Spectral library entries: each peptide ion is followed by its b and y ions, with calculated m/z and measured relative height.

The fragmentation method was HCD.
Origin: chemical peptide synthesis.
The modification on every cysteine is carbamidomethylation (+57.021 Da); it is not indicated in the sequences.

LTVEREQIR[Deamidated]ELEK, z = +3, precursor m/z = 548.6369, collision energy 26
[
- 147.113, 0.02 = y_1
- 215.139, 0.22 = b_2
- 276.155, 0.01 = y_2
- 389.239, 0.01 = y_3
- 428.730, 0.01 = b_7^2
- 518.282, 0.03 = y_4
- 601.330, 0.03 = y_9^2
- 665.852, 0.18 = y_10^2
- 675.367, 0.03 = y_5
- 715.386, 1.00 = y_11^2
- 749.399, 0.03 = b_12^2
- 765.910, 0.60 = y_12^2
- 788.451, 0.01 = y_6
- 856.452, 0.02 = b_7
]

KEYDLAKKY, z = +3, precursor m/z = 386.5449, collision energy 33
[
- 182.081, 0.24 = y_1
- 255.158, 0.16 = y_4^2
- 258.145, 0.09 = b_2
- 310.176, 1.00 = y_2
- 311.700, 0.43 = y_5^2
- 369.213, 0.09 = y_6^2
- 421.208, 0.14 = b_3
- 424.729, 0.05 = b_7^2
- 438.271, 0.50 = y_3
- 450.745, 0.17 = y_7^2
- 488.777, 0.02 = b_8^2
- 509.308, 0.69 = y_4
- 515.266, 0.12 = y_8^2
- 536.235, 0.60 = b_4
- 622.392, 0.14 = y_5
- 649.319, 0.07 = b_5
- 737.419, 0.28 = y_6
- 848.451, 0.07 = b_7
- 900.483, 0.02 = y_7
]

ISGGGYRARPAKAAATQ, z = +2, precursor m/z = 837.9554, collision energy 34
[
- 147.076, 0.67 = y_1
- 248.124, 0.67 = y_2
- 607.841, 0.67 = b_12^2
- 643.360, 0.33 = b_13^2
- 714.397, 0.67 = b_15^2
- 757.420, 0.67 = y_8
- 764.921, 1.00 = b_16^2
- 781.413, 0.67 = y_16^2
- 918.490, 0.33 = b_9
- 1086.580, 0.33 = b_11
]

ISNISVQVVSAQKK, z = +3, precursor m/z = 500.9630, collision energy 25
[
- 147.113, 0.02 = y_1
- 201.123, 0.13 = b_2
- 315.166, 0.07 = b_3
- 330.706, 0.02 = y_6^2
- 428.250, 0.02 = b_4
- 444.269, 0.03 = y_8^2
- 493.803, 0.04 = y_9^2
- 537.319, 0.24 = y_10^2
- 561.336, 0.12 = y_5
- 593.861, 0.14 = y_11^2
- 614.351, 0.04 = b_6
- 650.883, 0.54 = y_12^2
- 660.404, 0.12 = y_6
- 694.399, 1.00 = y_13^2
- 742.409, 0.02 = b_7
- 759.472, 0.07 = y_7
- 986.599, 0.03 = y_9
- 1073.631, 0.08 = y_10
]

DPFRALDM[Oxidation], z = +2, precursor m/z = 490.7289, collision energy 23
[
- 166.053, 0.60 = y_1
- 213.087, 0.16 = b_2
- 281.080, 1.00 = y_2
- 360.155, 0.09 = b_3
- 384.689, 0.13 = y_6^2
- 394.164, 0.13 = y_3
- 408.206, 0.14 = b_7^2
- 433.215, 0.43 = y_7^2
- 465.201, 0.13 = y_4
- 516.257, 0.18 = b_4
- 587.294, 0.13 = b_5
- 621.302, 0.23 = y_5
- 700.378, 0.90 = b_6
- 768.371, 0.38 = y_6
- 815.405, 0.58 = b_7
]

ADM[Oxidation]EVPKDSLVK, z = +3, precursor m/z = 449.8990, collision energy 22
[
- 147.113, 0.07 = y_1
- 187.071, 0.17 = b_2
- 334.107, 0.02 = b_3
- 393.740, 0.24 = y_7^2
- 443.274, 0.07 = y_8^2
- 446.297, 0.02 = y_4
- 463.149, 0.05 = b_4
- 507.795, 0.12 = y_9^2
- 561.324, 0.05 = y_5
- 562.218, 0.05 = b_5
- 581.313, 0.85 = y_10^2
- 638.826, 1.00 = y_11^2
- 786.472, 0.10 = y_7
]

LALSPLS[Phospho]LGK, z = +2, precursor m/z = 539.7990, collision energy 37
[
- 147.113, 0.17 = y_1
- 185.128, 1.00 = b_2
- 204.134, 0.08 = y_2
- 298.213, 0.10 = b_3
- 317.218, 0.09 = y_3
- 347.680, 0.30 = y_6^2
- 385.245, 0.04 = b_4
- 391.196, 0.02 = y_7^2
- 482.297, 0.02 = b_5
- 484.217, 0.06 = y_4
- 694.354, 0.23 = y_6
- 781.386, 0.15 = y_7
- 894.470, 0.05 = y_8
- 965.507, 0.03 = y_9
]